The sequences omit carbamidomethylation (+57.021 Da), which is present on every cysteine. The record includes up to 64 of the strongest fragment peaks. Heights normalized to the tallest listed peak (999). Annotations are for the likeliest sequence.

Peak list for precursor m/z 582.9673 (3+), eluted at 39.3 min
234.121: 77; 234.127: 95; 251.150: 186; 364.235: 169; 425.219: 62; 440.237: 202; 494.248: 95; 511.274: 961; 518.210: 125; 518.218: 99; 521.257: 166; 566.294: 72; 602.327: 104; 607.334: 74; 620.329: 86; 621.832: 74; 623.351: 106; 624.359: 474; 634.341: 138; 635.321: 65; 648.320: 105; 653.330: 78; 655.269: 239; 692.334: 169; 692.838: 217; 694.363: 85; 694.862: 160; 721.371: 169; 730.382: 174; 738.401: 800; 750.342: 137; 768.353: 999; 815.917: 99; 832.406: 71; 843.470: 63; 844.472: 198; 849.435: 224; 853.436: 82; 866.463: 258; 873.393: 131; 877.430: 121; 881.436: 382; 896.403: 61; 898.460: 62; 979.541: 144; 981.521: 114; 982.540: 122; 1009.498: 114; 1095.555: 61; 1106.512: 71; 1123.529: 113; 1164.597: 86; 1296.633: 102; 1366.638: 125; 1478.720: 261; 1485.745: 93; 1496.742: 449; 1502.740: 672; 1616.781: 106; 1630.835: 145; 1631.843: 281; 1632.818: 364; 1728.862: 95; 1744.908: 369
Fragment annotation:
768.353 → b7
511.274 → y4
738.401 → y6
624.359 → y5
1496.742 → y13
881.436 → b8
1478.720 → y13-H2O
866.463 → y7
849.435 → y7-NH3
692.838 → y12 2+ M+1
440.237 → y3
251.150 → b2
721.371 → y6-NH3
692.334 → y12 2+
364.235 → b3
979.541 → y8
750.342 → b7-H2O
1366.638 → y12-NH3
1009.498 → b9
1123.529 → b10
1616.781 → y14-NH3
1296.633 → y11
494.248 → y4-NH3
853.436 → a8
653.330 → b6
607.334 → y5-NH3
566.294 → b5
1106.512 → b10-NH3
635.321 → b6-H2O
425.219 → y7-NH3 2+
Suggested sequence: LHLSDSDLQNIAQHR - confident, 99%
Formula: C73H119N25O25
Theoretical neutral mass: 1745.8809 Da
Precursor error: -0.5 ppm
Share of listed intensity explained: 59%
Precursor neutral mass: 1745.880 Da
Residues the ladder does not order: L1-H2, Q13-R15

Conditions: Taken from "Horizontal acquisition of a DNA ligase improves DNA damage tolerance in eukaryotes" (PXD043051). Sample origin: Adineta vaga. Conditions of this sample: material: whole animal soluble protein extract. Digestion: trypsin. The measurements were made on timsTOF Pro.